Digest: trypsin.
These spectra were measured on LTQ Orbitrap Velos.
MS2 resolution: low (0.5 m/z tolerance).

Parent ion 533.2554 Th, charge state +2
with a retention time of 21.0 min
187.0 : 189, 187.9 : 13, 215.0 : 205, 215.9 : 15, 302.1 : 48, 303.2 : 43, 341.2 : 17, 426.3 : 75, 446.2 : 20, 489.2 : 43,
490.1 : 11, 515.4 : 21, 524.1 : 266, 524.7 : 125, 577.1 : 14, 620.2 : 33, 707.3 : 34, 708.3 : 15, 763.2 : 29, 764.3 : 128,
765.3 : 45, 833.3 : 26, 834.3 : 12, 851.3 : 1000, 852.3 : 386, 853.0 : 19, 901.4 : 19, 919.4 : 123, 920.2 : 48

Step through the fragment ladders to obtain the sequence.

From precursor m/z 533.2554 and charge 2+, the neutral mass comes to 1064.496 Da.

For the y series, read from the C-terminus and start from water plus a proton (19.018):
y? 303.2: +284.2 = tentatively F + H, or H + M(+15.99), or K/Q + R, order unknown
y? 489.2: +186.0 = W
y? 620.2: +131.0 = M
y? 707.3: +87.1 = S
y? 764.3: +57.0 = G
y? 851.3: +87.0 = S
Last y ion to MH+: 214.2 = tentatively D + V, or L/I + T, order unknown

b ions read from the N-terminal end; the starting point is a proton (1.007):
b2 215.0: +214.0 = tentatively D + V, or L/I + T, order unknown
b3 302.1: +87.1 = S
b5 446.2: +144.1 = tentatively G + S, order unknown
b7 763.2: +317.0 = tentatively M + W, order unknown
b? 919.4: +156.2 = tentatively R, or G + V, order unknown
Last b ion to whole peptide (MH+, less water): 128.1 = K/Q

That gives [214.0]SGSMW[156.2](K/Q); these steps do not settle the rest.

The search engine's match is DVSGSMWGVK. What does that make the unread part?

- DV: calculated 214.095, observed 214.0
- GV: calculated 156.090, observed 156.2
Total: 1064.496 Da calculated, 1064.496 Da from the precursor.

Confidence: 99%
Peak labels: 851.3 y8, 852.3 y8 isotope, 524.1 precursor-18^2, 215.0 b2, 187.0 a2, 764.3 y7, 919.4 b9, 426.3 y8^2, 302.1 b3, 920.2 b9 isotope, 765.3 y7 isotope, 489.2 y4, 303.2 y3, 707.3 y6, 620.2 y5, 763.2 b7, 833.3 y8-18, 446.2 b5, 708.3 y6 isotope, 490.1 y4 isotope